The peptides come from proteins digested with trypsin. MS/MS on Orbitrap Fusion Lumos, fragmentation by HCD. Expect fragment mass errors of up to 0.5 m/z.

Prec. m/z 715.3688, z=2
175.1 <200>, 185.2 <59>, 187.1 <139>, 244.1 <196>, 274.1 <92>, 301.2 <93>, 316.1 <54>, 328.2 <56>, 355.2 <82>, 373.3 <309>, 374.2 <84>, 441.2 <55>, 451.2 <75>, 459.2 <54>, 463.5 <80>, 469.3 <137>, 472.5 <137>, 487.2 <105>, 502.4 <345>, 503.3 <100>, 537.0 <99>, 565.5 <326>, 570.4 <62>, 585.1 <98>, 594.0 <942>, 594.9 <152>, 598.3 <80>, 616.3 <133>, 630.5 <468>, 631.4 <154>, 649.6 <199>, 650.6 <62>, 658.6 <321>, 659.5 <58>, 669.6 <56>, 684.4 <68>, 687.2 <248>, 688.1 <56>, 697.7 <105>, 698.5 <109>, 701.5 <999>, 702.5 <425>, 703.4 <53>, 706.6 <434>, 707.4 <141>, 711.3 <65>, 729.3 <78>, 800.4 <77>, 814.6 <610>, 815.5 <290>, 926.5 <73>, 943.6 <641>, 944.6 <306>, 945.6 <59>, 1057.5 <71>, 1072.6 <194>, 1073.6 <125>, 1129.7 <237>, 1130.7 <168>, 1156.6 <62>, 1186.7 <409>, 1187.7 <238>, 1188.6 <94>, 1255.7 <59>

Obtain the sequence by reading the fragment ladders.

The uncharged mass of the precursor at m/z 715.3688 (2+) is 1428.723 Da.

y series, read from the C-terminus, beginning at water plus a proton (19.018):
y1 175.1: +156.1 = R
y3 373.3: +198.2 = a mass that would fit P + T, or V + V
y4 502.4: +129.1 = E
y5 630.5: +128.1 = K/Q
y6 701.5: +71.0 = A
y7 814.6: +113.1 = L/I
y8 943.6: +129.0 = E
y9 1072.6: +129.0 = E
y10 1129.7: +57.1 = G
y11 1186.7: +57.0 = G
Going from the last y ion to the whole peptide (MH+): 243.0 = a mass that would fit D + K/Q, or E + N, or G + W, or R + S

Here is the b series, read from the N-terminus and starting from a proton (1.007):
b 244.1: +243.1 = a mass that would fit D + K/Q, or E + N, or G + W, or R + S
b 301.2: +57.1 = G
b 487.2: +186.0 = a mass that would fit W, or A + D, or E + G, or S + V
b 616.3: +129.1 = E
b 729.3: +113.0 = L/I
b 800.4: +71.1 = A
b 1057.5: +257.1 = a mass that would fit A + W, or E + K/Q, or R + T
b 1156.6: +99.1 = V
b 1255.7: +99.1 = V
From the last b ion to the whole peptide (MH+ - H2O): 156.0 = R

Putting the steps together: [gap 243.1]GGEELA(K/Q)EVVR. This is not a full sequence. L = Leu or Ile.

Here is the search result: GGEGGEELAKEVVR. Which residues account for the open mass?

The gap of 243.1 is GGE, calculated 243.086.
The peptide's calculated mass is 1428.721 Da.

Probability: 99%
Explained peaks: 175.1 = y1 | 373.3 = y3 | 502.4 = y4 | 630.5 = y5 | 701.5 = y6 | 814.6 = y7 | 943.6 = y8 | 472.5 = y8^2+ | 1072.6 = y9 | 537.0 = y9^2+ | 1129.7 = y10 | 565.5 = y10^2+ | 1186.7 = y11 | 594.0 = y11^2+ | 658.6 = y12^2+ | 687.2 = y13^2+ | 244.1 = b3 | 301.2 = b4 | 487.2 = b6 | 616.3 = b7 | 729.3 = b8 | 800.4 = b9 | 1057.5 = b11 | 1156.6 = b12 | 1255.7 = b13 | 684.4 = y6-NH3 | 926.5 = y8-NH3 | 463.5 = y8-H2O^2+ | 649.6 = y12-H2O^2+ | 469.3 = b6-H2O | 598.3 = b7-H2O | 711.3 = b8-H2O | 459.2 = a6 | 706.6 = prec-H2O^2+ | 374.2 = y3 iso1 | 503.3 = y4 iso1 | 631.4 = y5 iso1 | 702.5 = y6 iso1 | 815.5 = y7 iso1 | 944.6 = y8 iso1 | 1073.6 = y9 iso1 | 1130.7 = y10 iso1 | 1187.7 = y11 iso1